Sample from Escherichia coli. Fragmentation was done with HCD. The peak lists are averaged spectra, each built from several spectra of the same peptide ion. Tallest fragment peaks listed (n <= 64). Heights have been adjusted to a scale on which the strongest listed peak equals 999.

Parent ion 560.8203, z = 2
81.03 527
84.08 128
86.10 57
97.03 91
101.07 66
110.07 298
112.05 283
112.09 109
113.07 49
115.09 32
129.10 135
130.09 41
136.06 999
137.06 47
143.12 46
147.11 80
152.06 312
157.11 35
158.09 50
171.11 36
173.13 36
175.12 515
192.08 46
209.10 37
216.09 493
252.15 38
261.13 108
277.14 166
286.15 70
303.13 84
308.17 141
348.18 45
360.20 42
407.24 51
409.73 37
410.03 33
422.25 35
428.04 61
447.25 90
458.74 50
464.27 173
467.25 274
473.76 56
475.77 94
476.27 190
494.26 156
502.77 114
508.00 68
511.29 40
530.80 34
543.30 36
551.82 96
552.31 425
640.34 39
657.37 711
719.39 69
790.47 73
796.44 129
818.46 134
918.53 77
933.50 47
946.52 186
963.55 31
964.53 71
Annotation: 101.07 immonium Q, 110.07 immonium H, 112.09 immonium R-NH3, 143.12 a2, 157.11 y1-H2O, 158.09 y1-NH3, 171.11 b2, 175.12 y1, 209.10 AH internal, 286.15 y2-NH3, 308.17 b3, 360.20 b7 2+, 407.24 y7 2+, 409.73 b8 2+, 447.25 b4-NH3, 464.27 b4, 467.25 y8-NH3 2+, 473.76 b9 2+, 475.77 y8 2+, 502.77 y9-NH3 2+, 511.29 y9 2+, 551.82 p-H2O 2+, 552.31 p-NH3 2+, 640.34 y6-NH3, 657.37 y6, 719.39 b7, 790.47 a8, 796.44 y7-NH3, 818.46 b8, 918.53 a9, 933.50 y8-NH3, 946.52 b9
Interpretation: VAHRPSAVQR [0.99]
Mods: none; Share of listed intensity explained: 49%